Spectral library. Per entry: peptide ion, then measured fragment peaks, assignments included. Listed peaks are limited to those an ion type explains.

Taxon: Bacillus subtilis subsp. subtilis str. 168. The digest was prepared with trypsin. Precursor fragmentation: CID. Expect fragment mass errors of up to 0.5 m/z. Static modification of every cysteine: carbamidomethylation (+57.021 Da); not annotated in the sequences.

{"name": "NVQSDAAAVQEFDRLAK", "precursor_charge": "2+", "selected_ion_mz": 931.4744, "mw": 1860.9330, "data": [[487.31, 61.6, "y4+"], [488.33, 9.7, "y4+ isotope"], [527.30, 14.1, "b5-NH3+"], [544.18, 11.5, "b5+"], [598.23, 19.3, "b6-NH3+"], [602.37, 12.0, "y5+"], [660.02, 66.5, "y12++"], [668.35, 13.5, "b7-H2O+"], [669.28, 28.5, "b7-NH3+"], [740.33, 35.1, "b8-NH3+"], [749.46, 41.8, "y6+"], [750.54, 19.0, "y6+ isotope"], [757.40, 31.3, "b8+"], [760.87, 22.8, "y14++"], [766.39, 11.1, "b14++"], [825.10, 64.5, "y15++"], [839.40, 19.2, "b9-NH3+"], [856.39, 26.0, "b9+"], [860.47, 19.5, "y7-H2O+"], [874.79, 25.1, "y16++"], [878.48, 51.7, "y7+"], [879.60, 32.9, "y7+ isotope"], [922.82, 24.7, "precursor-H2O++"], [988.52, 25.1, "y8-H2O+"], [1006.57, 89.6, "y8+"], [1007.62, 29.9, "y8+ isotope"], [1088.53, 15.0, "y9-NH3+"], [1105.61, 90.6, "y9+"], [1106.61, 39.2, "y9+ isotope"], [1113.62, 10.4, "b11+"], [1158.67, 10.1, "y10-H2O+"], [1176.68, 90.6, "y10+"], [1177.70, 36.6, "y10+ isotope"], [1247.72, 59.4, "y11+"], [1248.71, 29.4, "y11+ isotope"], [1318.76, 100.0, "y12+"], [1319.74, 39.3, "y12+ isotope"], [1375.67, 23.9, "b13+"], [1433.91, 32.1, "y13+"], [1434.90, 10.2, "y13+ isotope"], [1502.70, 10.4, "y14-H2O+"], [1520.82, 50.5, "y14+"], [1521.83, 21.9, "y14+ isotope"], [1644.86, 17.5, "b15+"], [1648.93, 14.1, "y15+"], [1649.97, 10.7, "y15+ isotope"]]}
Probability: 99%

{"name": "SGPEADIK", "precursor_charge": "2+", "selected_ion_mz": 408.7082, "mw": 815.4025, "data": [[242.16, 2.4, "b3+"], [260.18, 22.9, "y2+"], [336.71, 100.0, "y6++"], [365.29, 8.9, "y7++"], [375.28, 2.0, "y3+"], [399.54, 11.9, "precursor-H2O++"], [446.28, 5.8, "y4+"], [557.28, 18.3, "b6+"], [575.39, 3.9, "y5+"], [670.40, 3.6, "b7+"], [672.42, 13.3, "y6+"]]}
Probability: 99%

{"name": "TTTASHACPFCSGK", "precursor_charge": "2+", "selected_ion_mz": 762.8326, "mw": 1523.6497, "data": [[286.14, 6.5, "b3-H2O+"], [291.15, 6.8, "y3+"], [451.18, 16.6, "y4+"], [532.26, 17.7, "y9++"], [571.38, 9.3, "a6+"], [575.93, 30.7, "y10++"], [581.25, 17.1, "b6-H2O+ or y5-NH3+"], [598.45, 7.5, "y5+"], [599.37, 11.7, "b6+"], [611.45, 23.7, "y11++"], [661.81, 34.8, "y12++"], [670.34, 22.6, "b7+"], [671.41, 9.3, "b7+ isotope"], [677.41, 6.9, "y6-H2O+"], [695.34, 100.0, "y6+"], [696.34, 27.2, "y6+ isotope"], [703.46, 7.0, "y13-H2O++"], [712.53, 13.9, "y13++"], [753.82, 26.3, "precursor-H2O++"], [812.41, 12.0, "b8-H2O+"], [830.37, 50.3, "b8+"], [831.31, 13.1, "b8+ isotope"], [837.43, 4.6, "y7-H2O+"], [838.41, 11.3, "y7-NH3+"], [839.43, 4.2, "y7-NH3+ isotope"], [855.38, 65.3, "y7+"], [856.37, 19.3, "y7+ isotope"], [926.50, 80.9, "y8+"], [927.46, 29.2, "b9+"], [1063.57, 42.8, "y9+"], [1064.55, 23.0, "y9+ isotope"], [1074.51, 15.8, "b10+"], [1075.51, 4.6, "b10+ isotope"], [1150.58, 38.2, "y10+"], [1151.56, 16.2, "y10+ isotope"], [1221.62, 11.5, "y11+"], [1222.65, 7.0, "y11+ isotope"], [1234.56, 9.8, "b11+"], [1235.51, 8.2, "b11+ isotope"], [1322.65, 7.4, "y12+"]]}
Probability: 99%